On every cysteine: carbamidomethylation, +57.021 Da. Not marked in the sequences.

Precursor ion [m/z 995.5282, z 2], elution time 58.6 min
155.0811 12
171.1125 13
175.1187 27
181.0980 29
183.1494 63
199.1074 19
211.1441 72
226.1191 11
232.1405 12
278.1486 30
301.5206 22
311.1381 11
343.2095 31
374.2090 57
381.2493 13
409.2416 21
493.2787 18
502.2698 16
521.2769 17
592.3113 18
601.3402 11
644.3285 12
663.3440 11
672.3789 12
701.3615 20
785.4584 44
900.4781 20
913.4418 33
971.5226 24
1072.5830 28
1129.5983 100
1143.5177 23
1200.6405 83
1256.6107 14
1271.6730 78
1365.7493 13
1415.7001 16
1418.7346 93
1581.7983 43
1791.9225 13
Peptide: PTPLYFAAGTADLAVQQAR
Certainty: near certain
Modified residues: none
Monoisotopic mass: 1989.0320 Da
Matched intensity: 82%
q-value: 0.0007
From protein: Heparin-binding hemagglutinin (OGH68_16720, A0ABY6I8D3)
Position in protein: 14-32
Organism: Streptomyces peucetius
Precursor neutral mass: 1989.042 Da
Labelled peaks: 171.1125 is a2; 175.1187 is y1; 181.0980 is b2-H2O; 183.1494 is internal-PL-CO; 199.1074 is b2; 211.1441 is internal-PL; 278.1486 is b3-H2O; 311.1381 is internal-YF; 374.2090 is y3; 381.2493 is a4; 409.2416 is b4; 502.2698 is y4; 521.2769 is internal-PLYF; 592.3113 is y12-NH3²⁺; 601.3402 is y5; 663.3440 is internal-PLYFAA; 672.3789 is y6; 701.3615 is b6-H2O; 785.4584 is y7; 900.4781 is y8; 971.5226 is y9; 1072.5830 is y10; 1129.5983 is y11; 1200.6405 is y12; 1271.6730 is y13; 1418.7346 is y14; 1581.7983 is y15; 1791.9225 is y17

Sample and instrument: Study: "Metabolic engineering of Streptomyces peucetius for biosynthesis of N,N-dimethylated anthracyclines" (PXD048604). Origin (species): Streptomyces peucetius subsp. caesius. Biomass lysed in SDS buffer, chloroform-methanol precipitation, RapiGest, DTT/iodoacetamide, trypsin digestion, StageTip C18 desalting; nanoLC (HSS T3 C18) on Q Exactive HF, positive DDA, MaxQuant LFQ. Digestion: trypsin. Setup: Q Exactive HF, HCD.